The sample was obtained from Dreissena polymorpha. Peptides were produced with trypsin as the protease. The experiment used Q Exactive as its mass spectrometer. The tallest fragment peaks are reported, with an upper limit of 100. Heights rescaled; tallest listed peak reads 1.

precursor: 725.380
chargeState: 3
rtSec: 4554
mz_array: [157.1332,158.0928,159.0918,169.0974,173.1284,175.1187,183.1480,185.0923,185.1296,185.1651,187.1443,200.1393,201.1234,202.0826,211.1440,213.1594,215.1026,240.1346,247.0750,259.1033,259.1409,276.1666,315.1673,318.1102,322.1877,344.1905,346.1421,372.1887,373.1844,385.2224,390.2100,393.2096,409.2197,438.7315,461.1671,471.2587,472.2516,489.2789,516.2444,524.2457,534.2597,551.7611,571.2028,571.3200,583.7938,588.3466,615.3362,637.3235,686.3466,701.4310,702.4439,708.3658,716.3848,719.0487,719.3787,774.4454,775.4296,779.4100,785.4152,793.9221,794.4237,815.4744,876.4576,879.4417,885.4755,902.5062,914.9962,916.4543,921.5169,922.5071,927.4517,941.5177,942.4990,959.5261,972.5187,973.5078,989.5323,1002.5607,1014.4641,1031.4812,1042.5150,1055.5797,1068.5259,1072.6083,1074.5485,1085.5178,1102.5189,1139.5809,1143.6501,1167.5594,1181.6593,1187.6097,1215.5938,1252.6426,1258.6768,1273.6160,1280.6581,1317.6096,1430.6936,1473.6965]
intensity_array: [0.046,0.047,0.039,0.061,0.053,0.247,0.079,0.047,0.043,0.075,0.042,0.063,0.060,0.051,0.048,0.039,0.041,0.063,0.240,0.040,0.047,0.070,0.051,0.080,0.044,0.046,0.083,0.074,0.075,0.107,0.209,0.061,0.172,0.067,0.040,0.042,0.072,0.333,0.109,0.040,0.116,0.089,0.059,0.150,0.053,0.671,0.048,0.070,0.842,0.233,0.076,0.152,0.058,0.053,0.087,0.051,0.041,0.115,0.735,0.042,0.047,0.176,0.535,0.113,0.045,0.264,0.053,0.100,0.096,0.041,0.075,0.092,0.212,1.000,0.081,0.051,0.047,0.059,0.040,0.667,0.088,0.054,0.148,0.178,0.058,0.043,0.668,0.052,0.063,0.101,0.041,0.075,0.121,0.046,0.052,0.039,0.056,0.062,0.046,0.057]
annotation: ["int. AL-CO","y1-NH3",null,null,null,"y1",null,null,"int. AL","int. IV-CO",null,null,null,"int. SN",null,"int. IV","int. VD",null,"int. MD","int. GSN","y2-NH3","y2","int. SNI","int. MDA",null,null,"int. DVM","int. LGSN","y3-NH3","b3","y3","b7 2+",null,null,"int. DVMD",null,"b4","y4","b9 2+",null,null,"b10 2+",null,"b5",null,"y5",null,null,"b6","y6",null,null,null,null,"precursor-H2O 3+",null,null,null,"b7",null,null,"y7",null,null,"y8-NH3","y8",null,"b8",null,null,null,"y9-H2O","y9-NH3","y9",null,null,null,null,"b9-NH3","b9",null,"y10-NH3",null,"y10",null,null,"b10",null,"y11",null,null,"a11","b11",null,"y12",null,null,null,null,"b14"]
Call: RIDSVDVMDALGSNIVVNTR
Confidence: confident
Modified residues: none | Theoretical neutral mass: 2173.1161 Da | Explained intensity: 70% | Backbone bonds with an ion: 17 of 19 | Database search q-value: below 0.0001